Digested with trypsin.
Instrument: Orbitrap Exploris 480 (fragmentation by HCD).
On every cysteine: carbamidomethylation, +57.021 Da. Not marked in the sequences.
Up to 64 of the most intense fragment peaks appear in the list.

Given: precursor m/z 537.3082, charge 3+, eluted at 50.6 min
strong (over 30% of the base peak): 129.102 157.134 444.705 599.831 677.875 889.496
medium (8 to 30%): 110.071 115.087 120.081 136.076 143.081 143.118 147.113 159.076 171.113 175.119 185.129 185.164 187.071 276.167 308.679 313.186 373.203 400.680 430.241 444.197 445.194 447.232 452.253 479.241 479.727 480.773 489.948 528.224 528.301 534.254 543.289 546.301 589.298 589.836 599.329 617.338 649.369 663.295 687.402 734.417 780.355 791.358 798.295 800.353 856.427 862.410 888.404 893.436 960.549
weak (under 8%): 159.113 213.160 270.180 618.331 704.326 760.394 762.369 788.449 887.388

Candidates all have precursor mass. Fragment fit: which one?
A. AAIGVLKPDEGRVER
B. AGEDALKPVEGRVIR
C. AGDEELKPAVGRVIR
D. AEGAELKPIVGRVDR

AAIGVLKPDEGRVER, labeled A. b and y ion matches: 11 for A, 1 for B, 1 for C and 1 for D.

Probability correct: 0.99
Peak labels:
a2	115.087
b2	143.081
y1	175.119
internal IGV	270.180
y5^2	308.679
b4	313.186
y6^2	373.203
y12^3	452.253
y8^2	479.241
y13^3	489.948
y9^2	543.289
y5-NH3	599.329
y10^2	599.831
y11^2	649.369
y12^2	677.875
y13^2	734.417